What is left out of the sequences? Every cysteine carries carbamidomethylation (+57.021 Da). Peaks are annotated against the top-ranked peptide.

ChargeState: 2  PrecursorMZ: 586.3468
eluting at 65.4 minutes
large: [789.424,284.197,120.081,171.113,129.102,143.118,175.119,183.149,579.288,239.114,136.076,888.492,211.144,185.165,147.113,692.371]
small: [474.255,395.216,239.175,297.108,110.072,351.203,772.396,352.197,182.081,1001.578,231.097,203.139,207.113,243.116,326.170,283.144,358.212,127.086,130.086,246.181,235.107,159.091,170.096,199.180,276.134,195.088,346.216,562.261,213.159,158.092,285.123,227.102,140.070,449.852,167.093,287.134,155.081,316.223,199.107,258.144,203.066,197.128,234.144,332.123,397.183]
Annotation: {"y(6)+": 789.424, "b(3)+": 284.197, "imm F": 120.081, "b(2)+": 171.113, "a(2)+": 143.118, "y(1)+": 175.119, "PI-CO internal": 183.149, "y(4)+": 579.288, "y(7)+": 888.492, "PI internal": 211.144, "IV-CO internal": 185.165, "y(5)+": 692.371, "y(6)++": 395.216, "y(6)-NH3+": 772.396, "y(8)+": 1001.578, "PIF internal": 358.212, "FQ internal": 276.134, "y(4)-NH3+": 562.261, "IV internal": 213.159, "y(1)-NH3+": 158.092, "y(2)-NH3+": 287.134, "VP internal": 197.128}
Match: GLIVPIFQER (99%)
Molecular formula: C55H90N14O14
Monoisotopic mass: 1170.6761 Da
Error: +2.5 ppm
Explained intensity: 64%
Backbone bonds with an ion: 6 of 9
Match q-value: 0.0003
Observed mass: 1170.679 Da

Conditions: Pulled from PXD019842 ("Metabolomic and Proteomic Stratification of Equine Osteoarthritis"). Organism: Equus caballus. The proteins underwent trypsin digestion. The instrument used was Q Exactive.